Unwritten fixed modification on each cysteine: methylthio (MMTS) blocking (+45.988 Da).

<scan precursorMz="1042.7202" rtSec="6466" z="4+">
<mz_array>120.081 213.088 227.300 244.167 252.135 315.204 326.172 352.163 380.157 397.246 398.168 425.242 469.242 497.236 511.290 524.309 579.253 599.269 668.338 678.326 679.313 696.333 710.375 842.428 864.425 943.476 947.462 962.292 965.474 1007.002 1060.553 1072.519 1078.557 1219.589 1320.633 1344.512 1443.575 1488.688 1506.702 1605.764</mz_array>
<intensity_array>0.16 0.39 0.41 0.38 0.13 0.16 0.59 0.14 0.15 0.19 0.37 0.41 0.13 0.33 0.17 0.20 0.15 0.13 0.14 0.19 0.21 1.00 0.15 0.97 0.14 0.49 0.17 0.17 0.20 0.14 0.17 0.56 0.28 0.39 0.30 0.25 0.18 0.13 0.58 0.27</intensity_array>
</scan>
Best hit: QAPGAGDVPATIQEEDDDDDVPDLVVGETFETPATEEAPK (0.90)
Modified residues: none | Theoretical neutral mass: 4166.8815 Da | Explained intensity: 82% | Protein: Nascent polypeptide-associated complex subunit beta (At1g73230, Q9CAT7) | Observed mass: 4166.852 Da
Peak assignments:
imm F: 120.081
int. PD: 213.088
y(2): 244.167
y(3): 315.204
int. PDL: 326.172
int. PGAGD: 398.168
int. VPDL: 425.242
int. PGAGDV: 497.236
int. PATIQ: 511.290
int. PDLVV: 524.309
b(7)-H2O: 579.253
int. PATEEA: 599.269
a(8): 668.338
b(8)-H2O: 678.326
b(8)-NH3: 679.313
b(8): 696.333
y(8): 842.428
b(10): 864.425
y(9): 943.476
b(11)-H2O: 947.462
b(11): 965.474
b(12)-H2O: 1060.553
y(10): 1072.519
b(12): 1078.557
y(11): 1219.589
y(12): 1320.633
y(14)-H2O: 1488.688
y(14): 1506.702
y(15): 1605.764

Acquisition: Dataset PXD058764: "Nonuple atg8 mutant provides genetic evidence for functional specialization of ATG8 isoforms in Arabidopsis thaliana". The sample comes from Arabidopsis thaliana. Recorded for this sample: strain: Col-0; material: seedlings, 7-day-old; extract: streptavidin pull-down of biotinylated proteins, on-bead trypsin digest. Digested with trypsin. MS instrument: Orbitrap Exploris 480 | fragmentation: HCD.